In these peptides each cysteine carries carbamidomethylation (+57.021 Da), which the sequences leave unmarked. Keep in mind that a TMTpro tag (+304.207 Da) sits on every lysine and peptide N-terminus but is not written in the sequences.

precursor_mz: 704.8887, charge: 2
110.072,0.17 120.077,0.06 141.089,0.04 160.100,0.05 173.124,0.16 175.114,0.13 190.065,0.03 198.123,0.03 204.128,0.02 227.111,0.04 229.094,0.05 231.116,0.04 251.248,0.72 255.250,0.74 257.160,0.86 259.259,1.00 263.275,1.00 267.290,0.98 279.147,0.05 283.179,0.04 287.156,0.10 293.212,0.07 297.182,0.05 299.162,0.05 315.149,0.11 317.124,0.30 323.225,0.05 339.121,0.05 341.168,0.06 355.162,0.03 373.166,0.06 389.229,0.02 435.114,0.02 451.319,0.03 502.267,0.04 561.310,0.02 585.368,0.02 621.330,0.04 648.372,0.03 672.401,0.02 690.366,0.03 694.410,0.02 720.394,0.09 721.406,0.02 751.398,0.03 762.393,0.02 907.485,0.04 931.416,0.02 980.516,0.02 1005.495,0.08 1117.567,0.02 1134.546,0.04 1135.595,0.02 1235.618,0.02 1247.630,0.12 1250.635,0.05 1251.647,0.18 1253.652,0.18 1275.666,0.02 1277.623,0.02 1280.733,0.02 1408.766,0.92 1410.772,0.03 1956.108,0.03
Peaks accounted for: [(257.160, "y2-17"), (621.330, "b3"), (720.394, "b4"), (1005.495, "y8"), (1117.567, "b7-18"), (1135.595, "b7"), (1408.766, "precursor")]
Potential peptides:
- VGCVWQTVR, 90%
Formula: C56[13C]7H102N16[15N]2O16S
Precursor error: +0.8 ppm
Explained intensity: 22%
Observed mass: 1407.763 Da

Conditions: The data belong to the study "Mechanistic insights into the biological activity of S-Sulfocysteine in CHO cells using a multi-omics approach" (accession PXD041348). The sample originates from Cricetulus griseus. Sample details: run type: fraction series; strain: CHO-K1 GS; material: cells; extract: tryptic peptides, high pH reversed-phase fraction; fraction: fraction 4. Digestion was done with trypsin. The spectra were recorded on timsTOF Pro.